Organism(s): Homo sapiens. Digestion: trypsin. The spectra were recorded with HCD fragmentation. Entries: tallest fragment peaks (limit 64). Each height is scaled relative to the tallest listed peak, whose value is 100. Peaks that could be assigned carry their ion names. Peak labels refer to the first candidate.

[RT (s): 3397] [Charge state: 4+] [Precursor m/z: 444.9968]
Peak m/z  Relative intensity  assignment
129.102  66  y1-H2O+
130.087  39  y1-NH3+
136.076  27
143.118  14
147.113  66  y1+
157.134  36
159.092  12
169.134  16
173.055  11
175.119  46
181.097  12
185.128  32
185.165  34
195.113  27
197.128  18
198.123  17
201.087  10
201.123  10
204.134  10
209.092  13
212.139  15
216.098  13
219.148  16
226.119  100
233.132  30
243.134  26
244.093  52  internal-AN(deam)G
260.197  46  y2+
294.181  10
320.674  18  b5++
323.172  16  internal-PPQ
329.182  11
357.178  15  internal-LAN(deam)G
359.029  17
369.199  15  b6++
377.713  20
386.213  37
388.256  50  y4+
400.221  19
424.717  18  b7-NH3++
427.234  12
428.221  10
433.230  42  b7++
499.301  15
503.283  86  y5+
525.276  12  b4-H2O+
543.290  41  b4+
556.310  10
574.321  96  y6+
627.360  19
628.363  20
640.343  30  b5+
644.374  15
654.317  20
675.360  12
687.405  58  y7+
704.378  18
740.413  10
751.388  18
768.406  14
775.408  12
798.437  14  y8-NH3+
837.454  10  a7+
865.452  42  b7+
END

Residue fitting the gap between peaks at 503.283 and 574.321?
The residue matching the gap of 71.038 is alanine (A), residue mass 71.037.

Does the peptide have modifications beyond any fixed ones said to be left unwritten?
Yes, list deamidation on N12.

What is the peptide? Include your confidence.
* RKEEPPQPQLAN(deam)GALK: 99%

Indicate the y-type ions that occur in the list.
y1, y2, y4, y5, y6 and y7.

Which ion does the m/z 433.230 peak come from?
The peak at m/z 433.230 comes from b7++, that is, the first 7 residues (RKEEPPQ), charge 2+.

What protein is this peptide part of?
GEL complex subunit OPTI (RAB5IF, Q9BUV8), residues 6 to 21.

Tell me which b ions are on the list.
b4, b5, b6 and b7.